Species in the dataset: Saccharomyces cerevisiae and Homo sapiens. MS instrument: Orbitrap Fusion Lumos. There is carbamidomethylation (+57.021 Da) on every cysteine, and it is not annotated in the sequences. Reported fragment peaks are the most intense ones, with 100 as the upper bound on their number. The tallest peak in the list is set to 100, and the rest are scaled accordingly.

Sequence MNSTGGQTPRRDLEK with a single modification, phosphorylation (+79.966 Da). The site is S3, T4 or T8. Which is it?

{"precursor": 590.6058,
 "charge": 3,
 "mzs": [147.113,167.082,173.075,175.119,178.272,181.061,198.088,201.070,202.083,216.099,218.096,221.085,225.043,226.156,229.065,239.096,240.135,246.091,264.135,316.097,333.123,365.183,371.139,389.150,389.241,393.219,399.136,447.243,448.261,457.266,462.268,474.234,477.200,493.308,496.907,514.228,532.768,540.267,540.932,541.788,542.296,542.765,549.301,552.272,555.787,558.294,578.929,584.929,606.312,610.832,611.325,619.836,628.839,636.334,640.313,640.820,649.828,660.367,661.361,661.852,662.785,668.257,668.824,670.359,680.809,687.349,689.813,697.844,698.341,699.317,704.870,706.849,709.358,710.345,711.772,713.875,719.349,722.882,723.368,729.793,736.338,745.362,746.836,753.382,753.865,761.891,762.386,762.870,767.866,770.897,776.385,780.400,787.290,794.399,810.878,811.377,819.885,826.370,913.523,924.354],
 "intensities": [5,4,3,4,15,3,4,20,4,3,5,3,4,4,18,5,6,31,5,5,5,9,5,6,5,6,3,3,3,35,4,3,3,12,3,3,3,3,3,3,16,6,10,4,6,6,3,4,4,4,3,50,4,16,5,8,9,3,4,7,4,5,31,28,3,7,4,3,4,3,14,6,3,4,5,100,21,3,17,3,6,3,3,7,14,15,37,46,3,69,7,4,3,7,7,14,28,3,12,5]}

Localization to T8 is in line with y10^2 at 640.313 and y11^2 at 668.824; localization to T4 is not. Looking at y10^2 at 640.313, y11^2 at 668.824 and y12^2 at 719.349, the match is with T8, not with S3. Modified at T8: MNSTGGQT[Phospho]PRRDLEK.

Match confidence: almost certain, 99%
Explained peaks: 147.11 y1, 389.24 y3, 660.37 y5, 913.52 y7, 457.27 y7^2, 640.31 y10^2, 668.82 y11^2, 719.35 y12^2, 762.87 y13^2, 819.89 y14^2, 246.09 b2, 333.12 b3, 448.26 y7-18^2, 619.84 y11-98^2, 670.36 y12-98^2, 710.35 y12-18^2, 713.88 y13-98^2, 753.87 y13-18^2, 770.90 y14-98^2, 810.88 y14-18^2, 811.38 y14-17^2, 229.07 b2-17, 316.10 b3-17, 218.10 a2, 584.93 p-17^3, 198.09 TGG-18 internal, 202.08 NS internal, 216.10 TGG internal